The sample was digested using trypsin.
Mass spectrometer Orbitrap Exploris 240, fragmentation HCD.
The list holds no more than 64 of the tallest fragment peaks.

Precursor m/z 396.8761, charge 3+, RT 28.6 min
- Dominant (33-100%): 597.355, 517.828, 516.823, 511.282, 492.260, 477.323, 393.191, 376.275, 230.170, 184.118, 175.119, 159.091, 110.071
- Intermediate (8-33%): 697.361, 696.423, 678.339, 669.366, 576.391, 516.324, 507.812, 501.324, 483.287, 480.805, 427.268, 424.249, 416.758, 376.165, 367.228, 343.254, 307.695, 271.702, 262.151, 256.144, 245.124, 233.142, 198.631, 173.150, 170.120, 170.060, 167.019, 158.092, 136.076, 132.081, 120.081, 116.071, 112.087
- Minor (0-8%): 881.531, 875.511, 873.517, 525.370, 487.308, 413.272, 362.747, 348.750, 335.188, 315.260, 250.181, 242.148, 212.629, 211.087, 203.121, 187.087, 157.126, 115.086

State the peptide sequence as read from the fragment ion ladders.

The neutral mass calculated from the precursor m/z 396.8761 and charge 3+ is 1187.606 Da.

Here is the y series, read from the C-terminus and starting from water plus a proton (19.018):
y1 175.119: +156.101 = R
y2 262.151: +87.032 = S
y3 393.191: +131.040 = M
y4 492.260: +99.069 = V
y5 678.339: +186.079 = W
Subtract the last y ion from the whole peptide (MH+): 510.27 = a stretch that the mass alone does not identify

Here is the b series, read from the N-terminus and starting from a proton (1.007):
b1 367.228: +366.221 = H with the terminal +229.16
b2 424.249: +57.021 = G
b3 511.282: +87.033 = S
b4 697.361: +186.079 = W

Peptide: [TMT6plex]-HGSWVMSR | calculated mass: 1187.607 Da.

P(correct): 99%
Peaks accounted for: W immonium = 159.09, y3 = 393.19, whole tag = 230.17, y4 = 492.26, b3 = 511.28, H immonium = 110.07, y1 = 175.12, b1++ = 184.12, b1 = 367.23, y2-NH3 = 245.12, y2 = 262.15, a3 = 483.29, b2 = 424.25, a4 = 669.37, y1-NH3 = 158.09, y5 = 678.34, b3++ = 256.14, b4 = 697.36, R-NH3 immonium = 112.09, y3-NH3 = 376.17, b2++ = 212.63